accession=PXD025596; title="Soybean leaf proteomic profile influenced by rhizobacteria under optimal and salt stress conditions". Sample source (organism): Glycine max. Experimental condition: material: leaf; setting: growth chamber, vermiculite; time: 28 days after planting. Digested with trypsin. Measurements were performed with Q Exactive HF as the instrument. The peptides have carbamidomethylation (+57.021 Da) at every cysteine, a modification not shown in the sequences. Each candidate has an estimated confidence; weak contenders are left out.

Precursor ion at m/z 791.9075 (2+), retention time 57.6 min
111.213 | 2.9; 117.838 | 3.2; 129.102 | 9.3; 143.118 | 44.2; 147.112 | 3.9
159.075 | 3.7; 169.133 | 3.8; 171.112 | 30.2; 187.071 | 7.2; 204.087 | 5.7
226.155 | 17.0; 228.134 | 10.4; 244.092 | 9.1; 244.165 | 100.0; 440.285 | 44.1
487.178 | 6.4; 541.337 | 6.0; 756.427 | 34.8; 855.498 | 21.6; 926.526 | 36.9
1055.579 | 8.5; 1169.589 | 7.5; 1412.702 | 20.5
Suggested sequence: AVGEGNEAVNTTPVPK [0.99]
Chemical formula: C67H111N19O25
Calculated mass: 1581.7999 Da
Precursor error: +0.4 ppm
Intensity explained: 93%
Order not shown by the fragments: A1-V2, E4-N6, N10-T11, P13-V14
Identified fragments: {"y1-H2O": 129.102, "a2": 143.118, "y1": 147.112, "int. GE-CO": 159.075, "b2": 171.112, "int. GE": 187.071, "y2-H2O": 226.155, "b3": 228.134, "int. NE": 244.092, "y2": 244.165, "y4": 440.285, "y5": 541.337, "y7": 756.427, "y8": 855.498, "y9": 926.526, "y10": 1055.579, "y14": 1412.702}